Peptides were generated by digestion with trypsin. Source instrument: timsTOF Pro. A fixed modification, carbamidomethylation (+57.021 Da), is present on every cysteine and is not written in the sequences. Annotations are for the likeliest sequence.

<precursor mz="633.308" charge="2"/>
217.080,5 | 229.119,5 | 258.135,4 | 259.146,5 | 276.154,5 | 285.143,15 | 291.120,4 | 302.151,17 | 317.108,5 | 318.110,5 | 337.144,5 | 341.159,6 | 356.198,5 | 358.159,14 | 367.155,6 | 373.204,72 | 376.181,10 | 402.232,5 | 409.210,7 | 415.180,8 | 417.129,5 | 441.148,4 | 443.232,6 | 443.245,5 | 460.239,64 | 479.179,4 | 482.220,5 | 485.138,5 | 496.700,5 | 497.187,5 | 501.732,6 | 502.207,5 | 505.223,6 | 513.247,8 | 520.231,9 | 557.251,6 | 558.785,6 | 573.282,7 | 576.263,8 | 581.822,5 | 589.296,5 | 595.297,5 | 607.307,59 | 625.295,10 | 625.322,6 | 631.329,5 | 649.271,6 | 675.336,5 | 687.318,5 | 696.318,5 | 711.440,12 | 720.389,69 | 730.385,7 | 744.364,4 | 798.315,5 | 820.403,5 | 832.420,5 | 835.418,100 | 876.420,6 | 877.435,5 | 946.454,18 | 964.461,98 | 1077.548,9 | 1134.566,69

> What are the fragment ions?
276.154 = y2, 373.204 = y3, 460.239 = y4, 607.307 = y5, 720.389 = y6, 835.418 = y7, 964.461 = y8, 1077.548 = y9, 1134.566 = y10, 302.151 = b3, 589.296 = y5-H2O, 409.210 = y7-H2O^2+, 946.454 = y8-H2O, 558.785 = y10-H2O^2+, 229.119 = int(DL), 358.159 = int(LED), 415.180 = int(GLED)

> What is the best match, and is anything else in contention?
1. MGLEDLFSPEK (confidence 0.99)

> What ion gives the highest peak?
At m/z 835.418 the ion is y7, which denotes the last 7 residues (DLFSPEK), charge 1+.